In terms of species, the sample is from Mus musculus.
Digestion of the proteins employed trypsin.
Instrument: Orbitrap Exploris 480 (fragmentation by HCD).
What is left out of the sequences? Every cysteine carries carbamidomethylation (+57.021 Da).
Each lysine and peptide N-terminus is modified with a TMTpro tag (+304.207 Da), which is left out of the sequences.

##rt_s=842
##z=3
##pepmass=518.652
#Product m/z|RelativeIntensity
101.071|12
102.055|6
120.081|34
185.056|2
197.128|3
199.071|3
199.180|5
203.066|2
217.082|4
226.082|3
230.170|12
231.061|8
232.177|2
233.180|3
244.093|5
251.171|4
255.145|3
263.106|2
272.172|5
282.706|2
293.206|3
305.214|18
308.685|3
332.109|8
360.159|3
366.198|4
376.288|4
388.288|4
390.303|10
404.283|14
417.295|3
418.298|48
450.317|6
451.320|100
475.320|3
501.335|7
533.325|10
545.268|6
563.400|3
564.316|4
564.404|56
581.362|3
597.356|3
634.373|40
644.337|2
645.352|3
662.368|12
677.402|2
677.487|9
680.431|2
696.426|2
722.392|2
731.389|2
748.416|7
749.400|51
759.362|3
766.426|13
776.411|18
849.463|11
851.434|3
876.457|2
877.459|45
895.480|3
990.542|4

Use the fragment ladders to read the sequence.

The precursor's neutral mass is 1552.934 Da, given m/z 518.652 and charge 3+.

Reading from the C-terminal end, the y series starts at water plus a proton (19.018):
y1 451.320: +432.302 = K(+304.21)
y2 564.404: +113.084 = L/I
y3 677.487: +113.083 = L/I
Last y ion to whole peptide (MH+): 876.45 = a stretch that the mass alone does not identify

The b series goes from the N-terminus, and its starting value is a proton (1.007):
b1 418.298: +417.291 = L/I with the terminal +304.21
b3 634.373: +216.075 = a gap, perhaps D + T, or E + S
b4 749.400: +115.027 = D
b5 877.459: +128.059 = Q
b6 990.542: +113.083 = L/I
(MH+ - H2O) less the final b ion: 545.39 = a gap, perhaps K(+304.21) + L/I

Sequence with mass gaps: L[216.075 Da]DQLLK. I and L are not distinguished.

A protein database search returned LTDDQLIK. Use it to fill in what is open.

216.075 Da is TD, whose residues add up to 216.075.
Its calculated mass is 1552.932 Da, and the precursor gives 1552.934.

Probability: 99%
Marked peaks:
y1: 451.32
y2: 564.40
b4: 749.40
b1: 418.30
b5: 877.46
b3: 634.37
intact tag: 305.21
immonium Q: 101.07
a5: 849.46
a1: 390.30
y3: 677.49
int TDD: 332.11
int DD: 231.06
b2-H2O: 501.34
int DQ: 244.09
b6: 990.54
int TD: 217.08
int TD-H2O: 199.07
y2 2+: 282.71
b4-H2O: 731.39
int DD-CO: 203.07